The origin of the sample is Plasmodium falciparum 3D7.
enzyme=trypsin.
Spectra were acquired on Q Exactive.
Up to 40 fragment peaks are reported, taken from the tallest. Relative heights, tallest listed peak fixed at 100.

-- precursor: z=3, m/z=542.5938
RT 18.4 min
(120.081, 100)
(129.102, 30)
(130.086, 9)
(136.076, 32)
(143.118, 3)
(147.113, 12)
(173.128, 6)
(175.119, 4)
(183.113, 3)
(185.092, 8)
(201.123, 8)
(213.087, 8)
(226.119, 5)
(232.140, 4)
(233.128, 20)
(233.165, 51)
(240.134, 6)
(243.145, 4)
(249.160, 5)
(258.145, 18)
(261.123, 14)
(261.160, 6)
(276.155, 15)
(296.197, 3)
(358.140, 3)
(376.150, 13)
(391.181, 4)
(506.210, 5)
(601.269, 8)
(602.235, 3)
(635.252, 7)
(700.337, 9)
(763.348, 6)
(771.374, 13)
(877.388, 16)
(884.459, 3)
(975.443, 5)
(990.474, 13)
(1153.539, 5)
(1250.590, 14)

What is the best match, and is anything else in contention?
1. FIDPYINKEDDEK | firm, 99%

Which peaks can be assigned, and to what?
y1 = 147.113; y2 = 276.155; y3 = 391.181; y4 = 506.210; y5 = 635.252; y6 = 763.348; y7 = 877.388; y8 = 990.474; y9 = 1153.539; y10 = 1250.590; b2 = 261.160; y1-18 = 129.102; y1-17 = 130.086; y2-18 = 258.145; a2 = 233.165; DP-28 internal = 185.092; DP internal = 213.087; PY-28 internal = 233.128; NK internal = 243.145; PY internal = 261.123; DPY internal = 376.150; Imm-F = 120.081; Imm-Y = 136.076

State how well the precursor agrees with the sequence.
With a calculated m/z of 542.5946, the error comes to -1.5 ppm.

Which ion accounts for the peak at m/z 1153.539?
It is y9 at m/z 1153.539: the last 9 residues (YINKEDDEK), charge 1+.